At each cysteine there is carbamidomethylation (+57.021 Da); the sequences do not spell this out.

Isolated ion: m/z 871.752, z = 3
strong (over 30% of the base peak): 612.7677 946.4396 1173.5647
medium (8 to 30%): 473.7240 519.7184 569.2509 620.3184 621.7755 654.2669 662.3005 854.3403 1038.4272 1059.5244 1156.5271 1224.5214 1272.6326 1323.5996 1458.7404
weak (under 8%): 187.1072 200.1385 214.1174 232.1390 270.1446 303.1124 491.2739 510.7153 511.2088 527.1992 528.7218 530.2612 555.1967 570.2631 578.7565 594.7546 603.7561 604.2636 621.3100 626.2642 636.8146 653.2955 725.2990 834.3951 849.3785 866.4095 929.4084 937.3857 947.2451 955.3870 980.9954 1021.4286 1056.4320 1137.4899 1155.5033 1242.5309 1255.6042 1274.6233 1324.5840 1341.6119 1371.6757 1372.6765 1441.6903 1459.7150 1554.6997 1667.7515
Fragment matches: 187.11 int(VS); 214.12 int(VN); 232.14 y2; 303.11 b3; 473.72 y8 2+; 491.27 y4; 519.72 b10-H2O 2+; 527.20 a5; 528.72 b10 2+; 530.26 y9 2+; 555.20 b5; 569.25 b11-H2O 2+; 612.77 b12-H2O 2+; 620.32 y5; 621.78 b12 2+; 626.26 a6; 636.81 y11 2+; 654.27 b6; 662.30 b13-H2O 2+; 725.30 b7; 834.40 b16 2+; 849.38 y7; 854.34 b8; 929.41 y8-NH3; 937.39 b9-H2O; 946.44 y8; 955.39 b9; 1038.43 b10-H2O; 1056.43 b10; 1059.52 y9; 1137.49 b11-H2O; 1155.50 b11; 1156.53 y10-NH3; 1173.56 y10; 1224.52 b12-H2O; 1242.53 b12; 1255.60 y11-NH3; 1272.63 y11; 1323.60 b13-H2O; 1341.61 b13; 1441.69 y13-NH3; 1458.74 y13; 1554.70 b15
Top candidate: CAADHVAETTVSVVNLPNDEMKGR (99%)
Theoretical neutral mass: 2612.2323 Da; Matched intensity: 85%; Cleavages seen: 17 of 23; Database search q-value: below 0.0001; Source protein: Ribonuclease Y (rny, A0ABN3Z8I5); Position in protein: 201-224; Species: Bacillus atrophaeus; Precursor neutral mass: 2612.234 Da; Stretches of unproven order: C1-A3, D4-H5, N18-D19, M21-K22, G23-R24

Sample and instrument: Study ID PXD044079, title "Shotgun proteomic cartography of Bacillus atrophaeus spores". Derived from Bacillus atrophaeus ATCC 9372. Digest: trypsin. Instrument for these spectra: Q Exactive HF.